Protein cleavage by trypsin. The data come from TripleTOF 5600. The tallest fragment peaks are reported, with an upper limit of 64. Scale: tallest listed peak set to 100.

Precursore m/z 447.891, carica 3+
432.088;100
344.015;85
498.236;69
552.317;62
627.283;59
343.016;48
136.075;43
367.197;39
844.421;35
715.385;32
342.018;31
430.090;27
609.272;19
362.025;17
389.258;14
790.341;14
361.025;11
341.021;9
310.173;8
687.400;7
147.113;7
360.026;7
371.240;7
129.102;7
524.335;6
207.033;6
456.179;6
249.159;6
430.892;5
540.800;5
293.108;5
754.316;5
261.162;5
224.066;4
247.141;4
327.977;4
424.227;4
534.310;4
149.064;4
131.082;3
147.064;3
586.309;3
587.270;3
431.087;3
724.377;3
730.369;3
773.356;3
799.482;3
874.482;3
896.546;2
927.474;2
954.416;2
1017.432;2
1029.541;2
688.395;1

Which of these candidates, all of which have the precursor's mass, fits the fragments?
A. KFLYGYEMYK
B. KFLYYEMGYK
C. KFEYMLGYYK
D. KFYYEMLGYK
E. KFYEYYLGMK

B
The b and y ion matches total 5 for A, 10 for B, 2 for C, 3 for D and 1 for E.

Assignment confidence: very high
Annotation: 498.236 = y4, 552.317 = b4, 627.283 = y5, 136.075 = immonium Y, 367.197 = y3, 844.421 = b6, 715.385 = b5, 609.272 = y5-H2O, 389.258 = b3, 790.341 = y6, 310.173 = y2, 147.113 = y1, 371.240 = b3-H2O, 129.102 = y1-H2O, 456.179 = int. YYE, 534.310 = b4-H2O